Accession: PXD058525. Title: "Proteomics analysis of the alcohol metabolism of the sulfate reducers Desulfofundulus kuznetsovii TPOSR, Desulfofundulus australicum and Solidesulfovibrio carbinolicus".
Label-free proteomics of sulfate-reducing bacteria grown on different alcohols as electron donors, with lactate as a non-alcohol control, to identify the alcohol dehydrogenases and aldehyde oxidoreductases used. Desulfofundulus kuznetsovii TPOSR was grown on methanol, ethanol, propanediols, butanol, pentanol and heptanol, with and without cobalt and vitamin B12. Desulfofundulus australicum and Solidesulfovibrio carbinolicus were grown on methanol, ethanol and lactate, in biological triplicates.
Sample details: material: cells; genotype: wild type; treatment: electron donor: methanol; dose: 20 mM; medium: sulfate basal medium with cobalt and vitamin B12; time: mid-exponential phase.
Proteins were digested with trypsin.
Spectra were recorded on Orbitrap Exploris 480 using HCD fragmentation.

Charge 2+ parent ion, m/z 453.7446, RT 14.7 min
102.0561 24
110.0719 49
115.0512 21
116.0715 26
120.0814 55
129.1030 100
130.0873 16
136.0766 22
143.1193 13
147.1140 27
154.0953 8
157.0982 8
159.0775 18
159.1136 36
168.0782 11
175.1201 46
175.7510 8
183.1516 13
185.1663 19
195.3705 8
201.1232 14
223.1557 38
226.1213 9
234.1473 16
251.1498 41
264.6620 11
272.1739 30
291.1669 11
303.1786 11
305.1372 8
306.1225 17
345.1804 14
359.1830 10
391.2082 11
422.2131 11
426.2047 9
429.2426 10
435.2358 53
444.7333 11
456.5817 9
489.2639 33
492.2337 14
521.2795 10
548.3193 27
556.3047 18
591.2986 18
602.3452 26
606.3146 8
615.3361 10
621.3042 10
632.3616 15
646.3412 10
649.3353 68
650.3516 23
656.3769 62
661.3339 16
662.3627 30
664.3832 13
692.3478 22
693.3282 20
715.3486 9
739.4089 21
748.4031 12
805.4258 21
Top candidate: TGVGAVMGSK - 99%
PTMs: none | Matched intensity: 23% | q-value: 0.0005 | Observed mass: 905.475 Da | Stretches of unproven order: G4-A5
Matched peaks: 129.1030 -> y1-H2O, 130.0873 -> y1-NH3, 147.1140 -> y1, 159.0775 -> b2, 234.1473 -> y2, 291.1669 -> y3, 422.2131 -> y4, 444.7333 -> prec-H2O++, 521.2795 -> y5, 649.3353 -> y7, 748.4031 -> y8, 805.4258 -> y9